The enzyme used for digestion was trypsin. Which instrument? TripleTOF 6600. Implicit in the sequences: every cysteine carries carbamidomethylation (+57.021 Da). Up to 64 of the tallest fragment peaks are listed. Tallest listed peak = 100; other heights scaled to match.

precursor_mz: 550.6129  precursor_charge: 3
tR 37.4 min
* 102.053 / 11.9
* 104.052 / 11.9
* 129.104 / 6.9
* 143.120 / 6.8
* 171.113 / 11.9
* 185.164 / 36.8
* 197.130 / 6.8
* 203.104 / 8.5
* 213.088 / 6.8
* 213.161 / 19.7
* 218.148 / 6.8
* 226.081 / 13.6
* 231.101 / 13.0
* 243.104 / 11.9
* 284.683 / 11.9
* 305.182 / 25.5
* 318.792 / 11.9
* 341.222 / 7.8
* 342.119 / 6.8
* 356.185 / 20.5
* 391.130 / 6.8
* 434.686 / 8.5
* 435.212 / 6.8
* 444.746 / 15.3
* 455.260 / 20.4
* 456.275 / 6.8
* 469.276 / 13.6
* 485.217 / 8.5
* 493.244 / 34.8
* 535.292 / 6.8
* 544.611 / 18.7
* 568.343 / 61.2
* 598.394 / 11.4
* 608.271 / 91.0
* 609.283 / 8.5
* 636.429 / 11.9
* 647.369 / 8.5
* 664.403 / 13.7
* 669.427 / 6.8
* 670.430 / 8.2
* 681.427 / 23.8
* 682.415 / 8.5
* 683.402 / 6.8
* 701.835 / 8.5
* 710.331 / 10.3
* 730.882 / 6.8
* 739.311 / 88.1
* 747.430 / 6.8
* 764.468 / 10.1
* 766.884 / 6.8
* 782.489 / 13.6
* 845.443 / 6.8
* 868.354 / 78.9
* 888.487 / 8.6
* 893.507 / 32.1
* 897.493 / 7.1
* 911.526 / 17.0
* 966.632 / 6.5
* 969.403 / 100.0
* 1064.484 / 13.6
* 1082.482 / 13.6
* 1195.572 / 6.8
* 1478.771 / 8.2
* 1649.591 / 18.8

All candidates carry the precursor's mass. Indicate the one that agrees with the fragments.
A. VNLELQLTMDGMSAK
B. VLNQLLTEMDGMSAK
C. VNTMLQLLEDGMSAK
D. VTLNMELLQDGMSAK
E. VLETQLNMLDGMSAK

B, which is VLNQLLTEMDGMSAK. b and y ions matched to peaks: 6 for A, 16 for B, 4 for C, 4 for D and 5 for E.

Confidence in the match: 0.99
Peaks accounted for: 104.05: imm(M); 129.10: y1-H2O; 185.16: a2; 213.16: b2; 218.15: y2; 305.18: y3; 391.13: DGMS internal; 434.69: y8 2+; 455.26: b4; 469.28: LNQL internal; 493.24: y5; 544.61: p-H2O 3+; 568.34: b5; 608.27: y6; 664.40: b6-NH3; 681.43: b6; 710.33: y13-H2O 2+; 739.31: y7; 764.47: b7-H2O; 766.88: y14-H2O 2+; 782.49: b7; 868.35: y8; 893.51: b8-H2O; 911.53: b8; 969.40: y9; 1064.48: y10-H2O; 1082.48: y10; 1195.57: y11